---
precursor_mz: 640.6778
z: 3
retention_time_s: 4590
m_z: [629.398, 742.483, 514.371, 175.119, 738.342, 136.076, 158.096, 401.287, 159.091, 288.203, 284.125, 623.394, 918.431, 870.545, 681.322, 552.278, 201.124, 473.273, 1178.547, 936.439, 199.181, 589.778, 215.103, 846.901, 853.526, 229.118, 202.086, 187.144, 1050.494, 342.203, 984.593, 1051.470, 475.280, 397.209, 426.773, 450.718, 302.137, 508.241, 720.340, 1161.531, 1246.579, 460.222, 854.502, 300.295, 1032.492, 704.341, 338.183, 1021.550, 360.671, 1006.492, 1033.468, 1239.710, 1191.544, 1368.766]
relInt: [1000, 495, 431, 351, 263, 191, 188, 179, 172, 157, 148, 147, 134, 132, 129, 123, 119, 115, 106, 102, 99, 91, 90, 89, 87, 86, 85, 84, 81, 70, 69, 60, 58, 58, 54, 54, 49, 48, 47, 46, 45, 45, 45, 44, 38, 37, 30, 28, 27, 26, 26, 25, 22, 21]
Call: (ac)-ATSLHEGPTNQLDLLIR
Reliability: 99%
Other candidates: nothing close
Modified residues: acetylation on the N-terminus; Elemental formula: C83H138N24O28; Monoisotopic mass: 1919.0112 Da; Error: +0.2 ppm; Explained intensity: 74%; Backbone bonds with an ion: 13 of 16; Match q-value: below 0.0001; Neutral mass: 1919.012 Da
Fragment assignments:
y1 175.12
internal SL 201.12
b2 215.10
internal LD 229.12
b3-18 284.13
y2 288.20
b3 302.14
internal SLH 338.18
internal LDL 342.20
b7-18^2 360.67
b4-18 397.21
y3 401.29
y7-18^2 426.77
y4 514.37
b5 552.28
b11^2 589.78
y5 629.40
b6 681.32
b7-18 720.34
b7 738.34
y6 742.48
y7-17 853.53
y7 870.55
b9-18 918.43
b9 936.44
y8 984.59
b10-17 1033.47
b10 1050.49
b11-17 1161.53
b11 1178.55
y11 1239.71
y12 1368.77

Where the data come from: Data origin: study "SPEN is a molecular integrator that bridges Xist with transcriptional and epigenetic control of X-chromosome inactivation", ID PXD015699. Sample: Mus musculus. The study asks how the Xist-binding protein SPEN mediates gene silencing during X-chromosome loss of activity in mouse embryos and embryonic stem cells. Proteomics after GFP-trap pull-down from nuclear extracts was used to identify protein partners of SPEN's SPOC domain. Sample details: material: nuclear extract; extract: GFP-trap immunoprecipitate. Proteins were subjected to digestion with trypsin. Peptides were fragmented with HCD and the spectra were recorded on Q Exactive HF-X.